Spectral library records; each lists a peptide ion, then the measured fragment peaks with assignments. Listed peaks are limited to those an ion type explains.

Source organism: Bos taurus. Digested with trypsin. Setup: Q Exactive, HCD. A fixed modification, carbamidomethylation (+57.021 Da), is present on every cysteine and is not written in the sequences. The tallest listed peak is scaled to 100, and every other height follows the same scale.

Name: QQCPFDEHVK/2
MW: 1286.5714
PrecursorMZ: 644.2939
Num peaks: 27
101.071 20 a(1)
110.072 100 imm H
120.081 18 imm F
129.102 36 y(1)-H2O
133.043 100 imm C(cam)
147.113 34 y(1)
209.139 11 internal-HV-CO
237.134 18 internal-HV
239.113 46 b(2)-H2O
240.096 55 b(2)-NH3
246.181 17 y(2)
257.125 29 b(2)
267.110 18 internal-EH
383.241 26 y(3)
399.144 19 b(3)-H2O
400.132 12 b(3)-NH3
436.221 23 y(7)++
512.285 19 y(4)
512.707 13 b(8)-H2O++
626.260 26 internal-PFDEH
627.301 13 y(5)
635.283 12 precursor-H2O++
758.295 15 b(6)-H2O
774.383 13 y(6)
871.437 55 y(7)
887.322 13 b(7)-H2O
1031.458 16 y(8)
Estimated probability: 0.99

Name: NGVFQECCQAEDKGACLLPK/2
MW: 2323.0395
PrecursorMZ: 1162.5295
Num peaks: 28
172.072 33 b(2)
226.155 18 y(2)-H2O
243.145 10 a(3)
244.166 100 y(2)
254.114 8 b(3)-NH3
258.108 6 internal-QE
271.141 65 b(3)
276.135 20 internal-FQ
289.097 13 internal-CQ
357.250 18 y(3)
402.182 7 internal-GACL
405.179 8 internal-FQE
418.209 12 b(4)
449.127 9 internal-CCQ
529.242 6 b(5)-NH3
758.415 22 y(7)
886.518 21 y(8)
1001.540 10 y(9)
1027.466 15 y(17)++
1130.581 11 y(10)
1194.460 6 b(10)
1201.633 17 y(11)
1489.720 11 y(13)
1649.742 19 y(14)
1694.686 6 b(15)
1778.779 17 y(15)
2053.912 8 y(17)
2080.878 8 b(18)
Estimated probability: 0.99

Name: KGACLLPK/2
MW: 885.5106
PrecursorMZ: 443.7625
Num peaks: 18
70.066 45 imm P
84.081 100 imm K-NH3
86.097 58 imm L/I
101.108 6 a(1)
129.103 35 y(1)-H2O
130.086 6 y(1)-NH3
133.043 5 imm C(cam)
147.113 18 y(1)
226.155 9 y(2)-H2O
232.075 5 internal-AC
244.165 44 y(2)
289.096 12 internal-GAC
400.166 4 b(4)-NH3
402.182 9 internal-GACL
417.196 3 b(4)
530.275 7 b(5)
643.366 4 b(6)
758.418 5 y(7)
Estimated probability: 0.99